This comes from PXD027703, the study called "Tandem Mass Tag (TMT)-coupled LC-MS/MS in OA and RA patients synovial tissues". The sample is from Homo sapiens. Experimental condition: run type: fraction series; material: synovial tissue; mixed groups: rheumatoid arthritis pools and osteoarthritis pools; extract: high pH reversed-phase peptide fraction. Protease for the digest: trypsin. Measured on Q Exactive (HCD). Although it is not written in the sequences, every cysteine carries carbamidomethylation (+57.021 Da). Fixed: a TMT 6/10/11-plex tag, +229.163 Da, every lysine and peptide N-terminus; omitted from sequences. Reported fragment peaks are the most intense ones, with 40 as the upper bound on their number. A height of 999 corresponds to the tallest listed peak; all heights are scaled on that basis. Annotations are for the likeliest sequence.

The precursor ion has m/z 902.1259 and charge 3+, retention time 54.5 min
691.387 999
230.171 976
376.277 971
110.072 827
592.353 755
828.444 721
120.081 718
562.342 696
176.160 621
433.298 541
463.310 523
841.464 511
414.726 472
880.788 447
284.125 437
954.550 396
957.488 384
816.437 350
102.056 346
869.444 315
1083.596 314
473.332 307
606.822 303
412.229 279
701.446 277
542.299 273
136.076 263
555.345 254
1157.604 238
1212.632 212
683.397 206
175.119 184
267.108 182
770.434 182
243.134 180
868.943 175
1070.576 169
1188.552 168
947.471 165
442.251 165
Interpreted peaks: 691.387 = y4, 230.171 = intact tag, 376.277 = y1, 110.072 = Imm-H, 828.444 = y5, 562.342 = y3, 433.298 = y2, 841.464 = b6-CH4SO, 414.726 = y5^2+, 880.788 = prec-CH4SO^3+, 954.550 = b7-CH4SO, 957.488 = y6, 102.056 = Imm-E, 1083.596 = b8-CH4SO, 1157.604 = y8, 1212.632 = b9-CH4SO, 683.397 = b4-CH4SO, 1070.576 = y7, 442.251 = b2-CH4SO
Best candidate: M(+15.99)ELQSALEEAEASLEHEEGK, probable
Formula: C108[13C]8H188N26[15N]2O43S
Monoisotopic mass: 2703.3315 Da
Mass error: +9.0 ppm
Matched intensity: 58%
Bonds covered: 8 of 19
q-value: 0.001
Protein match: Myosin-7 (MYH7, P12883)
Residues: 1538-1557
Protein's organism: Homo sapiens
Observed mass: 2703.356 Da
Residues the ladder does not order: M1-A12